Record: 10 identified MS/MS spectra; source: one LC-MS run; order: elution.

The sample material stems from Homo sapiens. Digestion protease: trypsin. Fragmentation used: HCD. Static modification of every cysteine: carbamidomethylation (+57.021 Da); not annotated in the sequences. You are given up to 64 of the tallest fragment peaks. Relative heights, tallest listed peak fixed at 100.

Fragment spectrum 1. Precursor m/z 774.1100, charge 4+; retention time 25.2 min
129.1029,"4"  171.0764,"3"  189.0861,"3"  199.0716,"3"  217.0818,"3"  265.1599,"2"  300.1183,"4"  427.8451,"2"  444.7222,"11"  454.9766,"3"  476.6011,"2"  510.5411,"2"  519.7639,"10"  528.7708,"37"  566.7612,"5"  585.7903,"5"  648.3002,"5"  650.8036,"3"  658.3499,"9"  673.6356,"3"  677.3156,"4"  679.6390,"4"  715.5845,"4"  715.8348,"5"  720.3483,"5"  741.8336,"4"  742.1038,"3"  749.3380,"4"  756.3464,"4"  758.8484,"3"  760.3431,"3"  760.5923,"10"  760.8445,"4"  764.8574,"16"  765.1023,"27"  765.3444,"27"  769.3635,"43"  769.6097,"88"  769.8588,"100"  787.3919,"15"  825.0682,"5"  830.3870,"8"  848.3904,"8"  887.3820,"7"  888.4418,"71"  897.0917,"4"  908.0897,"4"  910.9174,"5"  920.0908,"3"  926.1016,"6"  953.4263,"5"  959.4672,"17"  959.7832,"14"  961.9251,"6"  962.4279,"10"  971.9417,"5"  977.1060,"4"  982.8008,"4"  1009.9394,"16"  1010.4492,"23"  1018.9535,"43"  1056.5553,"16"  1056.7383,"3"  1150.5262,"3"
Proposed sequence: ESTSSEKVSQSPSKDSEENPATEERPEK at M+1, fairly high
Assigned peaks: 769.8588: prec-NH3^4+ isotope | 769.6097: prec-NH3^4+ | 888.4418: y7 | 1018.9535: b19^2+ | 769.3635: prec-H2O^4+ | 528.7708: y9^2+ | 1010.4492: b19-NH3^2+ | 959.4672: y8 | 1009.9394: b19-H2O^2+ | 787.3919: y6 | 444.7222: y7^2+ | 519.7639: y9-H2O^2+ | 962.4279: b18^2+ isotope | 658.3499: y5 | 830.3870: b8-H2O | 848.3904: b8 | 961.9251: b18^2+ | 585.7903: y10^2+ | 971.9417: y17^2+ | 566.7612: b11-H2O^2+ | 953.4263: b18-NH3^2+ | 648.3002: y17^3+ | 129.1029: y1-H2O | 300.1183: b3-H2O | 749.3380: b7 | 679.6390: b19^3+ | 677.3156: y18^3+ | 199.0716: b2-H2O | 1150.5262: b11 | 217.0818: b2 | 189.0861: a2 | 265.1599: y4^2+

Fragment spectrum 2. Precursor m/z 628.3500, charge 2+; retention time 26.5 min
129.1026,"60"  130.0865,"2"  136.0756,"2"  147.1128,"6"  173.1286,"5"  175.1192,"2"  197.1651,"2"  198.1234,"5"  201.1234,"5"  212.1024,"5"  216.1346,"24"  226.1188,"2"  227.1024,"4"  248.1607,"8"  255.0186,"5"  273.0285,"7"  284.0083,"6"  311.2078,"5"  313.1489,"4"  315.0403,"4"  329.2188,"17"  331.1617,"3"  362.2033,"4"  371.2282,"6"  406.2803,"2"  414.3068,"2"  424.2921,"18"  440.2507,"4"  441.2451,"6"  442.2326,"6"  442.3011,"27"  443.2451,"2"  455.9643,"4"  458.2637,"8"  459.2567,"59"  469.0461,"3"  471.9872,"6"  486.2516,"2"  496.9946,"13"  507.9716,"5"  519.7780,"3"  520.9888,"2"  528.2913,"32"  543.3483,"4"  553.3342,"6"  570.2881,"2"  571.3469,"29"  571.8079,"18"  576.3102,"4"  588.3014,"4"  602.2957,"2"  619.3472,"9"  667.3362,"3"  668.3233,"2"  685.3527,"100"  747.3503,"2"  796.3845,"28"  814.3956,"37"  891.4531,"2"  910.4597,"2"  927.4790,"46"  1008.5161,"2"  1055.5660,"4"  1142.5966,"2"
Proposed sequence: LSKLEPEPNTK, high
Assigned peaks: 685.3527: y6 | 129.1026: y1-H2O | 459.2567: y4 | 927.4790: y8 | 814.3956: y7 | 528.2913: y9^2+ | 571.3469: b5 | 796.3845: y7-H2O | 442.3011: b4 | 216.1346: int. SK | 424.2921: b4-H2O | 571.8079: y10^2+ | 329.2188: b3 | 619.3472: prec-H2O^2+ | 248.1607: y2 | 458.2637: int. SKLE | 371.2282: int. KLE | 553.3342: b5-H2O | 441.2451: y4-H2O | 147.1128: y1 | 442.2326: y4-NH3 | 173.1286: a2 | 311.2078: b3-H2O | 198.1234: int. SK-H2O | 201.1234: b2 | 212.1024: int. PN | 1055.5660: y9 | 543.3483: a5 | 313.1489: int. PNT | 362.2033: y3 | 227.1024: int. EP | 588.3014: y5 | 667.3362: y6-H2O | 519.7780: y9-NH3^2+ | 570.2881: y5-H2O | 130.0865: y1-NH3 | 1142.5966: y10 | 414.3068: a4 | 910.4597: y8-NH3 | 668.3233: y6-NH3

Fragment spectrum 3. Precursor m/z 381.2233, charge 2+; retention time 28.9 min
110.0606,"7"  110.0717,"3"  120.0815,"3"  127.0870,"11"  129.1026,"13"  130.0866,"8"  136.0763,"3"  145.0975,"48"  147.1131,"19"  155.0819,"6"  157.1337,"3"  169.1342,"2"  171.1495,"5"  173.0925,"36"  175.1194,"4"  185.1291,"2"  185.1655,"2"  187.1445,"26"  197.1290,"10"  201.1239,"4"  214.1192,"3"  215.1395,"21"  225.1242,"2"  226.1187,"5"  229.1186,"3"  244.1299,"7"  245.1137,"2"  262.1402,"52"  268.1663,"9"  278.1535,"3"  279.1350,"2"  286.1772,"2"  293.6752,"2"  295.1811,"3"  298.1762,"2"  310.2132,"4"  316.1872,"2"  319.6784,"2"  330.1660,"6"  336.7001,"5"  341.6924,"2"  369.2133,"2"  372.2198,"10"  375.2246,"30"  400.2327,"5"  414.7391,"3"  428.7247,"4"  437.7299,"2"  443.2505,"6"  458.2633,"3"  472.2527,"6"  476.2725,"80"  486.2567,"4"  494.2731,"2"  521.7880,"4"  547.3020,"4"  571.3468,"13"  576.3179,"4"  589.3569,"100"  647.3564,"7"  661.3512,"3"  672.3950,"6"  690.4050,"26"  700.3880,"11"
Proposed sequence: ATLTIDK, high
Assigned peaks: 589.3569: y5 | 476.2725: y4 | 262.1402: y2 | 145.0975: a2 | 173.0925: b2 | 375.2246: y3 | 690.4050: y6 | 187.1445: int. TL-CO | 215.1395: int. TL | 147.1131: y1 | 129.1026: y1-H2O | 571.3468: y5-H2O | 197.1290: int. TL-H2O | 372.2198: prec-H2O^2+ | 268.1663: b3-H2O | 130.0866: y1-NH3 | 244.1299: y2-H2O | 330.1660: int. TID | 443.2505: int. LTID | 672.3950: y6-H2O | 155.0819: b2-H2O | 336.7001: y6-H2O^2+ | 201.1239: int. ID-CO | 295.1811: y5^2+ | 458.2633: y4-H2O | 229.1186: int. ID | 245.1137: y2-NH3 | 298.1762: int. TLT-H2O | 286.1772: b3 | 369.2133: b4-H2O | 316.1872: int. TLT

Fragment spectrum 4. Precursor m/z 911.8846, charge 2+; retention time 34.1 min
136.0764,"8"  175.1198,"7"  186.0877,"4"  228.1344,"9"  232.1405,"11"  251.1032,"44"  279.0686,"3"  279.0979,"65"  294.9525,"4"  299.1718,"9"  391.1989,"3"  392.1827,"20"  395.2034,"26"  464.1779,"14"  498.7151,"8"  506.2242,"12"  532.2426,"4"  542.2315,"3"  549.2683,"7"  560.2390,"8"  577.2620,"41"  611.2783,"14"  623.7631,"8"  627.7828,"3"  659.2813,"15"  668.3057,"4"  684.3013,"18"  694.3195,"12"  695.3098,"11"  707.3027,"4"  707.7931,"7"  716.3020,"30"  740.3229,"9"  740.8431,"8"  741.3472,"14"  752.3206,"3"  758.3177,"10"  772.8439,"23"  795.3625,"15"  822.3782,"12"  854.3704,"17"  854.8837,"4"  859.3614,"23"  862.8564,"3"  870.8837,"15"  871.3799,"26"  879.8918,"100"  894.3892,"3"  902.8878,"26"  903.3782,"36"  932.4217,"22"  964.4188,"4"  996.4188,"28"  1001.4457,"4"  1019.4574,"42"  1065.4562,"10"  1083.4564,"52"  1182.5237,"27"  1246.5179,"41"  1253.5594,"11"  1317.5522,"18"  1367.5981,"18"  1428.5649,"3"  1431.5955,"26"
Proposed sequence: DYINAYSHTM[Oxidation]SEYGR, high
Assigned peaks: 879.8918: prec-CH4SO^2+ | 279.0979: b2 | 1083.4564: y9 | 251.1032: a2 | 1019.4574: y9-CH4SO | 577.2620: b5 | 1246.5179: y10 | 903.3782: prec-NH3^2+ | 716.3020: y12^2+ | 996.4188: y8 | 1182.5237: y10-CH4SO | 1431.5955: y12 | 395.2034: y3 | 902.8878: prec-H2O^2+ | 859.3614: y7 | 772.8439: y13^2+ | 932.4217: y8-CH4SO | 392.1827: b3 | 684.3013: y12-CH4SO^2+ | 1367.5981: y12-CH4SO | 1317.5522: y11 | 854.3704: y14^2+ | 795.3625: y7-CH4SO | 659.2813: y11^2+ | 611.2783: y5 | 741.3472: y13-CH4SO^2+ isotope | 506.2242: b4 | 694.3195: y6-CH4SO | 822.3782: y14-CH4SO^2+ | 1253.5594: y11-CH4SO | 232.1405: y2 | 758.3177: y6 | 1065.4562: b9 | 740.3229: b6 | 299.1718: int. INA | 228.1344: int. IN | 560.2390: b5-NH3 | 740.8431: y13-CH4SO^2+ | 136.0764: imm Y | 623.7631: y10^2+ | 498.7151: y8^2+ | 707.7931: y12-NH3^2+ | 175.1198: y1 | 549.2683: a5 | 964.4188: b8 | 186.0877: int. NA | 707.3027: y12-H2O^2+ | 1428.5649: b12 | 542.2315: y9^2+ | 391.1989: int. YIN

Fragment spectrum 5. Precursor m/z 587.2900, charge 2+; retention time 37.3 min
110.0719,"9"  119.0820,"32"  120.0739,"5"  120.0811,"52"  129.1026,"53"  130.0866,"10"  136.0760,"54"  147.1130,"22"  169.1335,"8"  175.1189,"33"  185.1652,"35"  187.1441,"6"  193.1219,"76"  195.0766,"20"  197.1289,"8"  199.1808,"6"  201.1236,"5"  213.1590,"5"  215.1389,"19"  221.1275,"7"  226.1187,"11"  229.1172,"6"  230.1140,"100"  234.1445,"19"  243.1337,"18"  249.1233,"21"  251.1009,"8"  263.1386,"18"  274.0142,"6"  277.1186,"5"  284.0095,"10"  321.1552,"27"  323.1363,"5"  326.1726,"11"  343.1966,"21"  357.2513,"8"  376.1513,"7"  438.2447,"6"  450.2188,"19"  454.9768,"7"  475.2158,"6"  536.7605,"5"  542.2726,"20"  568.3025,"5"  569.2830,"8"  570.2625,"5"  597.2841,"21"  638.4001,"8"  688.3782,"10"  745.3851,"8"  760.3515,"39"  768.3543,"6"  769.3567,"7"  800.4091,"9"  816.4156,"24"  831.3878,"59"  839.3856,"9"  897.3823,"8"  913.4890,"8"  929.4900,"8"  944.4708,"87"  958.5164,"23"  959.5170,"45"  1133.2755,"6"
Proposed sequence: TQLAYFTDSK, high
Assigned peaks: 230.1140: b2 | 944.4708: y8 | 831.3878: y7 | 136.0760: imm Y | 129.1026: y1-H2O | 120.0811: imm F | 760.3515: y6 | 147.1130: y1 | 343.1966: b3 | 249.1233: int. FT | 597.2841: y5 | 450.2188: y4 | 234.1445: y2 | 326.1726: b3-NH3 | 130.0866: y1-NH3 | 221.1275: int. FT-CO

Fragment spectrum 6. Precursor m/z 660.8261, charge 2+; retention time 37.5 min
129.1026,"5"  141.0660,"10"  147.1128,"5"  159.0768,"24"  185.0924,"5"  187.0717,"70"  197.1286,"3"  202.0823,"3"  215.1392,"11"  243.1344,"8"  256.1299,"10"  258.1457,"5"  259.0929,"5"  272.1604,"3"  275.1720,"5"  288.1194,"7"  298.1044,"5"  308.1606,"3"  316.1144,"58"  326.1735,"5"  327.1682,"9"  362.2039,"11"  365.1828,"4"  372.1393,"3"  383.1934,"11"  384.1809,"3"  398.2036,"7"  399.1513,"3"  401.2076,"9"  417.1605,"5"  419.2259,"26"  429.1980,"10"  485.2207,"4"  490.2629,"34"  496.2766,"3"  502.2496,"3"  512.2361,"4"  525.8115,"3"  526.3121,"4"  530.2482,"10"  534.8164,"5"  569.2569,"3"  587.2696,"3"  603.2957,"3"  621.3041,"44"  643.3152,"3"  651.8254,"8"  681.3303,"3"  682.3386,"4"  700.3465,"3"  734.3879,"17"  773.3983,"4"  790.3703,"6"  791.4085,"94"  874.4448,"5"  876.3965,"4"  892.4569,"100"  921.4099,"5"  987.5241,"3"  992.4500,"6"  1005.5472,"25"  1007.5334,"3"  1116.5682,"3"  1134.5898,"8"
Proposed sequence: GEELTGLMAGSQK, high
Assigned peaks: 892.4569: y9 | 791.4085: y8 | 187.0717: b2 | 316.1144: b3 | 621.3041: y6 | 490.2629: y5 | 419.2259: y4 | 1005.5472: y10 | 159.0768: a2 | 734.3879: y7 | 362.2039: y3 | 215.1392: int. LT | 530.2482: b5 | 429.1980: b4 | 1134.5898: y11 | 651.8254: prec-H2O^2+ | 243.1344: int. EL | 288.1194: a3 | 275.1720: y2 | 874.4448: y9-H2O | 147.1128: y1 | 258.1457: y2-NH3 | 298.1044: b3-H2O | 259.0929: int. EE | 129.1026: y1-H2O | 682.3386: b7-H2O | 773.3983: y8-H2O | 512.2361: b5-H2O | 987.5241: y10-H2O | 700.3465: b7 | 502.2496: a5 | 587.2696: b6 | 603.2957: y6-H2O | 1116.5682: y11-H2O | 197.1286: int. LT-H2O | 272.1604: int. LTG | 569.2569: b6-H2O

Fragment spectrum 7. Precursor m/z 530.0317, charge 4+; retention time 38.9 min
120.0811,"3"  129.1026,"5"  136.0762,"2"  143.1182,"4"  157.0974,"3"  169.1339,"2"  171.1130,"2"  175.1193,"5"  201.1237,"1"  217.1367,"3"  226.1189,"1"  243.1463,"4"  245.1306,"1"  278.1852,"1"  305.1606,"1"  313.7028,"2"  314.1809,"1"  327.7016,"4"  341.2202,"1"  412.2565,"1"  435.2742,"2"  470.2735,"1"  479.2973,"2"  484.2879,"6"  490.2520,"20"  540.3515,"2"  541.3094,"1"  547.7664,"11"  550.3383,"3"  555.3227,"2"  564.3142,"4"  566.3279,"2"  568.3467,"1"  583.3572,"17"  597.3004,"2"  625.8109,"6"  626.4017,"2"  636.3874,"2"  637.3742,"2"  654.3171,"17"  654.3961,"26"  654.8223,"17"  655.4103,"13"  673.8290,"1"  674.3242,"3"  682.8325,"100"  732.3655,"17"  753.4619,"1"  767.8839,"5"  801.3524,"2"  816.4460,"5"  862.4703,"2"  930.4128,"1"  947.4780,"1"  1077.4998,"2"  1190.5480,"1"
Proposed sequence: NKALGVAVGGGVDGSRDELFR, high
Assigned peaks: 682.8325: y13^2+ | 654.3961: b7 | 490.2520: y8^2+ | 654.8223: y12^2+ isotope | 654.3171: y12^2+ | 583.3572: b6 | 732.3655: y14^2+ | 547.7664: y9^2+ | 625.8109: y11^2+ | 484.2879: b5 | 175.1193: y1 | 767.8839: y15^2+ | 129.1026: int. GV-CO | 327.7016: b7^2+ | 143.1182: int. LG-CO | 564.3142: y4 | 243.1463: b2 | 120.0811: imm F | 674.3242: y13-NH3^2+ | 157.0974: int. GV | 636.3874: b7-H2O | 435.2742: y3 | 1077.4998: y9-NH3 | 171.1130: int. LG | 637.3742: b7-NH3 | 626.4017: a7 | 597.3004: y10^2+ | 566.3279: b6-NH3 | 341.2202: int. ALGV | 753.4619: b8 | 314.1809: b3 | 673.8290: y13-H2O^2+ | 226.1189: b2-NH3 | 305.1606: y2-NH3

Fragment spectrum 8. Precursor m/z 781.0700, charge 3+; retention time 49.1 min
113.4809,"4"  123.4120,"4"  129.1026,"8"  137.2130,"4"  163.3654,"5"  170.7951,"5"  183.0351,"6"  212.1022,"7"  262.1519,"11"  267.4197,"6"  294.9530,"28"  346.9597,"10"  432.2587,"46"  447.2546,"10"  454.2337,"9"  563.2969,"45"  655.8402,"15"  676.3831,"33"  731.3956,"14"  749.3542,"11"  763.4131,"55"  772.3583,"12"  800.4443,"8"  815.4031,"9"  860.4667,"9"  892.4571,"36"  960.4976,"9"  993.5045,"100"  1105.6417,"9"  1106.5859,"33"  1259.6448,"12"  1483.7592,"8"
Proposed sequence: TTKESLAQTSSTITESLMGISR, fairly high
Assigned peaks: 993.5045: y9 | 763.4131: y7 | 432.2587: y4 | 563.2969: y5 | 892.4571: y8 | 676.3831: y6 | 1106.5859: y10 | 731.3956: b7 | 262.1519: y2 | 960.4976: b9

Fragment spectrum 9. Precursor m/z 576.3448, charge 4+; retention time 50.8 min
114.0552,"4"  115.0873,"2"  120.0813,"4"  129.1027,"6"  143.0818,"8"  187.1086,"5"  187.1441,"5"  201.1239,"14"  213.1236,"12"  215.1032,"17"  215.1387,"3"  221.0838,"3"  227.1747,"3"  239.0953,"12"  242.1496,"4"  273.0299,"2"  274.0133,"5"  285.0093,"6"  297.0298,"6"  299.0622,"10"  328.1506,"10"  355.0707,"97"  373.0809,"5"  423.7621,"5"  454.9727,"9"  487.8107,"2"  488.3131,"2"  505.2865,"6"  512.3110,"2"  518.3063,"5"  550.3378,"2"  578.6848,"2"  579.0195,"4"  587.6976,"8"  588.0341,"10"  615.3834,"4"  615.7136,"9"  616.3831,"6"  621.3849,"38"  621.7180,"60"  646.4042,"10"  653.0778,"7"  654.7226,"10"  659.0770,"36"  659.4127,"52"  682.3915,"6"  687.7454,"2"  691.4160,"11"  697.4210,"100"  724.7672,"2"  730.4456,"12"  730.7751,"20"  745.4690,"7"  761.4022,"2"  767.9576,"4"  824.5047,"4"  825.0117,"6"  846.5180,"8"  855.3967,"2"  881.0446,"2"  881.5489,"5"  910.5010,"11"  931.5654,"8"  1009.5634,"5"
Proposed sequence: [Acetyl]-AVDITLLFRASVKTVKTRNK, high
Assigned peaks: 697.4210: y18^3+ | 621.7180: y16^3+ isotope | 659.4127: y17^3+ isotope | 621.3849: y16^3+ | 659.0770: y17^3+ | 730.7751: y19^3+ isotope | 213.1236: b2 | 730.4456: y19^3+ | 328.1506: b3 | 646.4042: y5 | 588.0341: y15^3+ isotope | 846.5180: y7 | 931.5654: y16^2+ | 587.6976: y15^3+ | 745.4690: y6 | 129.1027: y1-H2O | 616.3831: y11^2+ | 825.0117: y14^2+ isotope | 518.3063: y4 | 423.7621: y7^2+ | 881.5489: y15^2+ isotope | 120.0813: imm F | 824.5047: y14^2+ | 767.9576: y13^2+ | 114.0552: b1 | 881.0446: y15^2+ | 488.3131: y8^2+ isotope | 487.8107: y8^2+ | 512.3110: y13^3+

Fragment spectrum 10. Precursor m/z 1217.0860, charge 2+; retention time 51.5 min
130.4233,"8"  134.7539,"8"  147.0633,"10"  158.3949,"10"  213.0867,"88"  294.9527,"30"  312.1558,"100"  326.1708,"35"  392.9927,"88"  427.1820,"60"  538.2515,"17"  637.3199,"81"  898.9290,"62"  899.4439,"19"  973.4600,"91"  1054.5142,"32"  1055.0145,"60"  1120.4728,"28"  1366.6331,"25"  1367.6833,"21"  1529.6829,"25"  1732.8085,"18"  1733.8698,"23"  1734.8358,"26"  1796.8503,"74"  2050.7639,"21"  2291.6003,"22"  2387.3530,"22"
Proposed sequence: DPIPDVPAVYFVM[Oxidation]PTEENIDR, fairly high
Assigned peaks: 312.1558: int. PDV | 973.4600: y8 | 213.0867: b2 | 637.3199: b6 | 1796.8503: y15 | 898.9290: y15^2+ | 1055.0145: y18^2+ isotope | 326.1708: b3 | 1054.5142: y18^2+ | 1529.6829: y12 | 1366.6331: y11 | 538.2515: b5